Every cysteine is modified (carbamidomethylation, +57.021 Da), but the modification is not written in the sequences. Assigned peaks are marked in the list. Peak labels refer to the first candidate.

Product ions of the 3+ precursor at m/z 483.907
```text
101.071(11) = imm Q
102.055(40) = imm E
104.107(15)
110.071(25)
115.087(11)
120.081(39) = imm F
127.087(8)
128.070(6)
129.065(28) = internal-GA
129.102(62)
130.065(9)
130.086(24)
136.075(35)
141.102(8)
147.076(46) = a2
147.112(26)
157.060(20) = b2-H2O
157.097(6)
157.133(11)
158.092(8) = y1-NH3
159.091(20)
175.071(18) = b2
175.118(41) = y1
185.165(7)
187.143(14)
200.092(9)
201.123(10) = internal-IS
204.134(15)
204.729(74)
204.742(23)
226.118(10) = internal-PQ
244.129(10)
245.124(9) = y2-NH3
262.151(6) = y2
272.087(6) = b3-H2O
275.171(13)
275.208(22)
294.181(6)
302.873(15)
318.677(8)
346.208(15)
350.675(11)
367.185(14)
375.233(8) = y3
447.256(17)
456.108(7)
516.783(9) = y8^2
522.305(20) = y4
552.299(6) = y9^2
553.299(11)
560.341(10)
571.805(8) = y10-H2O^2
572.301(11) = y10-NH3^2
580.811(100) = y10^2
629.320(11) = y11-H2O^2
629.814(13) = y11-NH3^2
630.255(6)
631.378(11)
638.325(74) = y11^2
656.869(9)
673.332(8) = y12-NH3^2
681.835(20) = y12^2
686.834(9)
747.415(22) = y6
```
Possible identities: {"SSDGAREPQFISR": "99%"}
Mods: none
Chemical formula: C60H96N20O22
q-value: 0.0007
From protein: Vitronectin (Vtn, P29788)
Neutral mass: 1448.699 Da
Residues the ladder does not order: R6-E7, P8-Q9

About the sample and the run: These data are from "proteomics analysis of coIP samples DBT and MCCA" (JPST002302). Sample species: Mus musculus. Proteolysis was carried out with trypsin. Precursors were fragmented using HCD; instrument: Q Exactive.